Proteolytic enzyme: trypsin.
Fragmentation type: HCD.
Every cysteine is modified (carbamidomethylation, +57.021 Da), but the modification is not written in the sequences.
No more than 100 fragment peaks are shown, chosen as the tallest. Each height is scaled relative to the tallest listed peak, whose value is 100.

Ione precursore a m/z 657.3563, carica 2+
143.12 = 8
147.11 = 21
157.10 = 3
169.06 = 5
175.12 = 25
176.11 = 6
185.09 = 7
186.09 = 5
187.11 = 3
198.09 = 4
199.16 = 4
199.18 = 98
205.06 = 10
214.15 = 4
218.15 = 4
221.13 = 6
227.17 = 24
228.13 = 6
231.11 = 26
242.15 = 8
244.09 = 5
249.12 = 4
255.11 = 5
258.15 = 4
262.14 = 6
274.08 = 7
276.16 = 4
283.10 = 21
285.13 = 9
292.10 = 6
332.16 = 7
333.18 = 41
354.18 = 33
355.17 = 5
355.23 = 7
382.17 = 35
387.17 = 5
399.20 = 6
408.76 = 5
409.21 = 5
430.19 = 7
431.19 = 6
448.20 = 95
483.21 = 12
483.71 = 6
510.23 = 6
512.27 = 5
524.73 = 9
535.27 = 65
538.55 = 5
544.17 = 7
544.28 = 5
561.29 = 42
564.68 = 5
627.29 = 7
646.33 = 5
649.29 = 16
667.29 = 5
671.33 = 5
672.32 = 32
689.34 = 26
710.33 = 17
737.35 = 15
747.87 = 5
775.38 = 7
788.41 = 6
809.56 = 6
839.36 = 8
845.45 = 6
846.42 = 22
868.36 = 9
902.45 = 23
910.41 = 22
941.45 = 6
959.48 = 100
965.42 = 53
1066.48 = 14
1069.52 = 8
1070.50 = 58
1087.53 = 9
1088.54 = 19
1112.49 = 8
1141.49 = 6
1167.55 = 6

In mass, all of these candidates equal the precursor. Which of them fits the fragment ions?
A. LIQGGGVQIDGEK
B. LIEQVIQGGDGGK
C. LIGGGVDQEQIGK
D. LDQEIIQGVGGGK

A, LIQGGGVQIDGEK.

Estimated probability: 99%
Annotated peaks:
147.11	y1
157.10	internal-GV
186.09	internal-QG
199.18	a2
227.17	b2
228.13	internal-VQ
242.15	internal-IQ
258.15	y2-H2O
276.16	y2
333.18	y3
355.23	b3
430.19	y4-H2O
448.20	y4
535.27	y11-H2O²⁺
544.28	y11²⁺
561.29	y5
671.33	y6-H2O
672.32	y6-NH3
689.34	y6
788.41	y7
845.45	y8
902.45	y9
941.45	y10-H2O
959.48	y10
1069.52	y11-H2O
1070.50	y11-NH3
1087.53	y11
Another precursor seems to contribute: FTTPSNEEFDK (2+, m/z 657.80): b2 249.12, y2 262.14, y3 409.21, y5 667.29, y7 868.36, y8 965.42